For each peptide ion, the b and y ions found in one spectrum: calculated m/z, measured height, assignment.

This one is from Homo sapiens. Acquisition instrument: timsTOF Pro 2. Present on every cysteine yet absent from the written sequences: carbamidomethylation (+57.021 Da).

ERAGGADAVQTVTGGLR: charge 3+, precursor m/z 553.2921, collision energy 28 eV
364.670,0.532 <b8²⁺>
402.246,1.000 <y4>
471.231,0.156 <b5>
503.294,0.831 <y5>
542.268,0.506 <b6>
602.362,0.662 <y6>
657.295,0.701 <b7>
657.326,0.130 <b14²⁺>
703.410,0.520 <y7>
728.332,0.493 <b8>
827.401,0.624 <b9>
831.468,0.766 <y8>
955.459,0.351 <b10>

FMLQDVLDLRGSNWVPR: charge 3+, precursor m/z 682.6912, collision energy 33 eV
272.172,0.284 <y2>
279.116,0.213 <b2>
371.240,0.078 <y3>
392.200,0.177 <b3>
520.259,0.156 <b4>
542.804,1.000 <y9²⁺>
557.319,0.411 <y4>
600.318,0.149 <y10²⁺>
635.286,0.326 <b5>
656.860,0.347 <y11²⁺>
706.394,0.298 <y12²⁺>
763.907,0.546 <y13²⁺>
827.937,0.369 <y14²⁺>
884.479,0.660 <y15²⁺>
949.999,0.170 <y16²⁺>

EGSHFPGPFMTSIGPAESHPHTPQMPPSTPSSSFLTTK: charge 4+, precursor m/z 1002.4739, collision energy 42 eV
411.162,0.679 <b4>
462.292,0.464 <y4>
478.717,0.929 <b9²⁺>
484.258,0.179 <y9²⁺>
544.237,0.196 <b10²⁺>
558.231,0.625 <b5>
626.825,0.179 <y12²⁺>
638.277,0.518 <b12²⁺>
675.351,1.000 <y13²⁺>
696.393,0.375 <y6>
712.305,0.554 <b7>
723.330,0.393 <b14²⁺>
783.425,0.589 <y7>
967.509,0.571 <y9>
1087.467,0.768 <b10>
1151.521,0.625 <b22²⁺>
1155.589,0.661 <y11>
1188.514,0.393 <b11>
1233.092,0.375 <y23²⁺>
1252.642,0.482 <y12>
1281.618,0.214 <y24²⁺>
1310.129,0.375 <y25²⁺>
1329.597,0.786 <b25²⁺>
1349.695,0.464 <y13>
1445.652,0.625 <b14>

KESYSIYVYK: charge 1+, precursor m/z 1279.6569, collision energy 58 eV
345.177,0.559 <b3>
572.308,0.368 <y4>
708.356,0.529 <b6>
871.420,0.353 <b7>
935.487,0.147 <y7>
970.488,1.000 <b8>
1133.551,0.147 <b9>
1151.562,0.162 <y9>